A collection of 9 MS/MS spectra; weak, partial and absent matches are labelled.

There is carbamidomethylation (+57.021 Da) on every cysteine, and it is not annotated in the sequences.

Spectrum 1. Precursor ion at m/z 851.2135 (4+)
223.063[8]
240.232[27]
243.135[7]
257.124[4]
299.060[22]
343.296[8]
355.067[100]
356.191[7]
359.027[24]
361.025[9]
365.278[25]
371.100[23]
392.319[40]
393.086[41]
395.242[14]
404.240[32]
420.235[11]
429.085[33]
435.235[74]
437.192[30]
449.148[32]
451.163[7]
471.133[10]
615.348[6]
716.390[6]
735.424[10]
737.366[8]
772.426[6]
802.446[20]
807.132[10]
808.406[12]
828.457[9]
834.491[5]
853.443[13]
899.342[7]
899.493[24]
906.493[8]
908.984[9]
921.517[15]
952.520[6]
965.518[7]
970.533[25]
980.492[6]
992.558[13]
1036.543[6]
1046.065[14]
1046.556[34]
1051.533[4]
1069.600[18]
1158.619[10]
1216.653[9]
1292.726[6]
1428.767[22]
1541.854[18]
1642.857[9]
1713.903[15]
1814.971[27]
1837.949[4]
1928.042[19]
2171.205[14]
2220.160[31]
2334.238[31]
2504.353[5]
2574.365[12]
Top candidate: VGAGAPVYLAAVLEYLTAEILELAGN(deam)AARDNKK (prob. 80%)
Matched peaks:
802.45: y7
1158.62: y11
1642.86: y15
1713.90: y16
1814.97: y17
1928.04: y18
1046.07: y19^2
2220.16: y20
1216.65: y22^2
2574.37: y24
356.19: b5
828.46: b9
899.49: b10
970.53: b11
1069.60: b12
435.24: b6-H2O
952.52: b11-H2O
257.12: internal GAGA
615.35: internal PVYLAA

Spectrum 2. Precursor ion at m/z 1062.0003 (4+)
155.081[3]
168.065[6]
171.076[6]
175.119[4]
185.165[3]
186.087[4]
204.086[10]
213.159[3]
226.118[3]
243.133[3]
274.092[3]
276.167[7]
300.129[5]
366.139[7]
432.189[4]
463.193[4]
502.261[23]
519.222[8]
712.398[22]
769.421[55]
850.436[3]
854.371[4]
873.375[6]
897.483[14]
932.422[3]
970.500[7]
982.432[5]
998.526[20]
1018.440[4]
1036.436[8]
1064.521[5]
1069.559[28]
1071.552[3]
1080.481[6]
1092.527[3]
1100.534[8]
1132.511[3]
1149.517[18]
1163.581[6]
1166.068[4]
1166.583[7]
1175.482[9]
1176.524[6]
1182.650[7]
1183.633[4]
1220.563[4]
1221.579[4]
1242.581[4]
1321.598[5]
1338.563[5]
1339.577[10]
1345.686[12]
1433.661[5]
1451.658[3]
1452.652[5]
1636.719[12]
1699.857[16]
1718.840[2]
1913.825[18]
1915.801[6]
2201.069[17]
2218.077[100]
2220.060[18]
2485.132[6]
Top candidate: LVSMNEEEGADYINANYIPGYNSPQEYIATQGPLPETR isolated at M+1 (prob. 90%)
Matched peaks:
175.12: y1
276.17: y2
502.26: y4
712.40: y6
769.42: y7
897.48: y8
998.53: y9
1069.56: y10
1182.65: y11
1699.86: y15
850.44: y15^2
2218.08: y20
1166.07: y21^2
213.16: b2
1175.48: b11
1338.56: b12
1636.72: b15
1913.83: b17
2201.07: y20-NH3
1100.53: y20-H2O^2
185.17: a2
155.08: internal PG
186.09: internal NA
226.12: internal PQ
300.13: internal NAN
432.19: internal VSMN
463.19: internal NANY
519.22: internal PGYNS
1339.58: b12 iso1

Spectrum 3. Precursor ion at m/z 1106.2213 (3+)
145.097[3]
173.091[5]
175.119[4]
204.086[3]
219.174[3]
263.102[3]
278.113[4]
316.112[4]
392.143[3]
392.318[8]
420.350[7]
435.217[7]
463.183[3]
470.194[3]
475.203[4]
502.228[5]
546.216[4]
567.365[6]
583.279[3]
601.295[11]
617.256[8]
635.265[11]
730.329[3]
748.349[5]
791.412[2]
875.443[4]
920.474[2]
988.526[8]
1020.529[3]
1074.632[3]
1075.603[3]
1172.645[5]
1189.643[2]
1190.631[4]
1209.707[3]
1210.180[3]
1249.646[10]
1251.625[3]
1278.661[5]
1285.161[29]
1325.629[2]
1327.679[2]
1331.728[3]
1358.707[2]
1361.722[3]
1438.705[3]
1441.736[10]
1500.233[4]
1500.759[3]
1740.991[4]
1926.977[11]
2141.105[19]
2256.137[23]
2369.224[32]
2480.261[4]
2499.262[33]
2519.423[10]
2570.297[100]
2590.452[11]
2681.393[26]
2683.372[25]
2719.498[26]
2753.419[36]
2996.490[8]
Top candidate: TAFDEAIAELDTLSEESYK(me)DSTLIMQLLR (prob. 60%); alternatively TAFDEAIAELDTLSE(me)ESYKDSTLIMQLLR (prob. 15%); alternatively TAFDEAIAELDTLSEE(me)SYKDSTLIMQLLR (prob. 15%)
Too few site-determining ions to place the modification firmly.
Matched peaks, taking the likeliest candidate:
175.12: y1
1074.63: y9
920.47: y15^2
1926.98: y16
1020.53: y17^2
2141.11: y18
2256.14: y19
2369.22: y20
1249.65: y21^2
1285.16: y22^2
2753.42: y24
1441.74: y25^2
173.09: b2
635.27: b6
748.35: b7
2480.26: y21-H2O
546.22: b5-H2O
617.26: b6-H2O
145.10: a2
316.11: internal DEA
392.14: internal FDE
463.18: internal AFDE

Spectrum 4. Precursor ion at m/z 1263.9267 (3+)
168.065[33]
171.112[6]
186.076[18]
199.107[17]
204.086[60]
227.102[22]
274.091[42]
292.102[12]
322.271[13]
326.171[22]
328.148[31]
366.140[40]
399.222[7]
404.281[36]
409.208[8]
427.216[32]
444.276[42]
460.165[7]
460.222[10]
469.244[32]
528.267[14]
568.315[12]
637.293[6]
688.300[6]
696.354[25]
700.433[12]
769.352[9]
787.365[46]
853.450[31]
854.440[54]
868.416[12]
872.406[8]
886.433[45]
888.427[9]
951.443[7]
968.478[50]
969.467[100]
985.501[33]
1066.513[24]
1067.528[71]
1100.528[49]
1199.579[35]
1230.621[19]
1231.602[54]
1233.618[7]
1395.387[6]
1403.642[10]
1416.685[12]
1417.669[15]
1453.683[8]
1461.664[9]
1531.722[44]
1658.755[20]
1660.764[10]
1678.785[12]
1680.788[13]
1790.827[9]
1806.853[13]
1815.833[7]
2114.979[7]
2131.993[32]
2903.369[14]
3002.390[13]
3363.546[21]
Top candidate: TPEVTCVVVDVSQEDPEVQFN(deam)WYVDGVEVHNAK (prob. 75%)
Matched peaks:
469.24: y4
568.32: y5
853.45: y8
968.48: y9
1067.53: y10
1230.62: y11
1416.69: y12
1531.72: y13
1678.79: y14
1806.85: y15
2131.99: y18
1066.51: y18^2
3363.55: y29
199.11: b2
328.15: b3
427.22: b4
528.27: b5
688.30: b6
787.37: b7
886.43: b8
985.50: b9
1100.53: b10
1199.58: b11
1658.76: b15
951.44: y9-NH3
1660.76: y14-H2O
2114.98: y18-NH3
409.21: b4-H2O
769.35: b7-H2O
868.42: b8-H2O
171.11: a2
399.22: a4
227.10: internal PE
326.17: internal PEV
460.17: internal SQED
460.22: internal VTCV

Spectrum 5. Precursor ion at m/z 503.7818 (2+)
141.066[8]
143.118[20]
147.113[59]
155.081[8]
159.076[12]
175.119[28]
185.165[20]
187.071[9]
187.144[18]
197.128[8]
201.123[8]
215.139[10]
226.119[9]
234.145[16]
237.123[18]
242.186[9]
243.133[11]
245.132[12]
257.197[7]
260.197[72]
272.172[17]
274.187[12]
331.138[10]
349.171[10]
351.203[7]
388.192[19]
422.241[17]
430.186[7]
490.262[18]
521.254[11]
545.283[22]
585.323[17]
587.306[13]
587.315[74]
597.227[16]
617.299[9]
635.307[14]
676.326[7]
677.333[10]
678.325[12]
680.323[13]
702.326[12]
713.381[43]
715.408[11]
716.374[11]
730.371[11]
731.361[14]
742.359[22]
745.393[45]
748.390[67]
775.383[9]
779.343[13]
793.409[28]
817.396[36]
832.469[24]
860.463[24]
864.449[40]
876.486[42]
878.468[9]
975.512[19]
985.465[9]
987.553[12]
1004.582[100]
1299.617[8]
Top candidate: K(me)ALEEAGFK (prob. 90%)
Matched peaks:
147.11: y1
351.20: y3
422.24: y4
680.32: y6
793.41: y7
864.45: y8
585.32: b5
713.38: b7
860.46: b8
197.13: b2-NH3

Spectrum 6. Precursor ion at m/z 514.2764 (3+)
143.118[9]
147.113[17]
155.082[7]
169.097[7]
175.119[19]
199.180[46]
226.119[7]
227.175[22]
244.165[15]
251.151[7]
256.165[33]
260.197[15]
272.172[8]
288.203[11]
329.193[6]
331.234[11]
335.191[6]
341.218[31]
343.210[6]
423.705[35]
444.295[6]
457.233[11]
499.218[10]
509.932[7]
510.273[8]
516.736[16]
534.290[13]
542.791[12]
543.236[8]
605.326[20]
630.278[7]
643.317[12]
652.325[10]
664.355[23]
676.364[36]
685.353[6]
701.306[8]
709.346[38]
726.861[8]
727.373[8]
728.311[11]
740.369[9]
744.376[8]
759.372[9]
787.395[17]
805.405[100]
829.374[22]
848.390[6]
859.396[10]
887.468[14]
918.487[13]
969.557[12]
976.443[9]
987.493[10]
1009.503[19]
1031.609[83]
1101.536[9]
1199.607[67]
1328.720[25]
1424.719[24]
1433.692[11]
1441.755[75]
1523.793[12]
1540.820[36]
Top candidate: VNKDDIQK(me)MNPPK (prob. 80%)
Matched peaks:
147.11: y1
244.17: y2
341.22: y3
969.56: y8
542.79: y9^2
1199.61: y10
664.36: y11^2
1441.76: y12
685.35: b6
1424.72: y12-NH3
1540.82: precursor

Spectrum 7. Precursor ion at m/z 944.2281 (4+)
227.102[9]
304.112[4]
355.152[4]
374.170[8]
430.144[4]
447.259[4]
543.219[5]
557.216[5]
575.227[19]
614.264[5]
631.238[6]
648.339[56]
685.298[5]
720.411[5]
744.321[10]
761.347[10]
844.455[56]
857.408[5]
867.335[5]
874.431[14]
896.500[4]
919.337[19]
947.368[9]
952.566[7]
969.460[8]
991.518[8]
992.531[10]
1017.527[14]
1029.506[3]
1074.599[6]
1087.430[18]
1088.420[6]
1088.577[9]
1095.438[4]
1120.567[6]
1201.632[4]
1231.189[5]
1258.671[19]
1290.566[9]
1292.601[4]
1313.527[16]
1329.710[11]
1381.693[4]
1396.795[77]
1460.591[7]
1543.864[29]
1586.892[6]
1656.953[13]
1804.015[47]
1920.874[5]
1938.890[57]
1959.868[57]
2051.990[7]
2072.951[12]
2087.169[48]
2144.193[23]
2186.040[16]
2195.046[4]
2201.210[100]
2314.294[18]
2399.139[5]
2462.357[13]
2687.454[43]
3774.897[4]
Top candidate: YGPPCPSCPAPEFLGGPSVFLFPPKPK(me)DTLMISR (prob. 30%); alternatively YGPPCPSCPAPEFLGGPSVFLFPPKPKD(me)TLMISR (prob. 5%)
Too few site-determining ions to place the modification firmly.
Matched peaks, taking the likeliest candidate:
720.41: y6
1074.60: y9
1396.80: y12
1543.86: y13
1656.95: y14
1804.02: y15
2087.17: y18
2144.19: y19
2201.21: y20
2314.29: y21
1231.19: y22^2
2687.45: y24
896.50: y24^3
1120.57: y30^3
575.23: b5
919.34: b8
1087.43: b10
1313.53: b12
1460.59: b13
557.22: b5-H2O
227.10: internal PE
374.17: internal PEF
447.26: internal SVFL

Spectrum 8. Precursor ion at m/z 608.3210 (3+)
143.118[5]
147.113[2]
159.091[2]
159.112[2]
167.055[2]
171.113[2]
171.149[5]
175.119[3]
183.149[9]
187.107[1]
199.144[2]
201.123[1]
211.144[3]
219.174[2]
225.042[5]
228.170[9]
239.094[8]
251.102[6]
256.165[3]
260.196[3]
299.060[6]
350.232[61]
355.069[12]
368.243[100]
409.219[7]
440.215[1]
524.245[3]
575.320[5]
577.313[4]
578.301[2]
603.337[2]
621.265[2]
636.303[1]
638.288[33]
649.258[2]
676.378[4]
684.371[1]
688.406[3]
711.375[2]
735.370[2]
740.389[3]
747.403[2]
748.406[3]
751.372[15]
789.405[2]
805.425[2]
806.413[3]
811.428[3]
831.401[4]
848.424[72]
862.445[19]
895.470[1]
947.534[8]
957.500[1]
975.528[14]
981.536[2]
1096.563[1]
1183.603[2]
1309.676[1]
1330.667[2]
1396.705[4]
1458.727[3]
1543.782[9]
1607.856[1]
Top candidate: TWK(me)FVEGLPINDFSR (prob. 85%)
Matched peaks:
175.12: y1
409.22: y3
524.25: y4
638.29: y5
751.37: y6
848.42: y7
577.31: b4
676.38: b5
805.43: b6
862.45: b7
975.53: b8
621.27: y5-NH3
831.40: y7-NH3
1543.78: b13-H2O
947.53: a8
440.22: internal PIND
159.09: Imm-W

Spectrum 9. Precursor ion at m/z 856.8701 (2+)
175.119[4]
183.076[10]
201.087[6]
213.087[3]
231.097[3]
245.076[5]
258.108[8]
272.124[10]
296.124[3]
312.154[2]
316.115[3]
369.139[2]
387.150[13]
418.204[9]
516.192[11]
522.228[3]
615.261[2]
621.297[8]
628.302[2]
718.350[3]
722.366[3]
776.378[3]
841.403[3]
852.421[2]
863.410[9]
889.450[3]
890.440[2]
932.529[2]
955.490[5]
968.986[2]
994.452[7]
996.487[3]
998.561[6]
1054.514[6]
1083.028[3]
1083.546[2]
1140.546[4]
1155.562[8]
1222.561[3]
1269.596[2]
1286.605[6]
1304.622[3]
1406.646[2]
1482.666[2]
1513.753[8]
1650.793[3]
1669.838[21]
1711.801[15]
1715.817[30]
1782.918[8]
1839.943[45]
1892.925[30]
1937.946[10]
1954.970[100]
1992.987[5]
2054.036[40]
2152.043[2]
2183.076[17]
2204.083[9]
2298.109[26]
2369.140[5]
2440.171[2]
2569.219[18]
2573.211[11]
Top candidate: TEMEDLMSSKDDVGK(fo) (prob. 40%)
Matched peaks:
776.38: y7
863.41: y8
994.45: y9
1222.56: y11
231.10: b2
213.09: b2-H2O

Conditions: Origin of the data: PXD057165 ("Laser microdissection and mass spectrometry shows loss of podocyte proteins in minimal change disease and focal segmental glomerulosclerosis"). Sample from Homo sapiens. FFPE kidney sections on PEN slides, deparaffinized; glomeruli laser-microdissected; proteins extracted by heating at 98°C in Tris/zwittergent, reduced with TCEP, alkylated with iodoacetamide, digested with trypsin/LysC; label-free LC-MS/MS on Q Exactive. Experimental condition: material: kidney glomeruli (laser-microdissected, FFPE biopsy); clinical group: membranous nephropathy. Proteins were subjected to digestion with trypsin. Spectrometer: Q Exactive.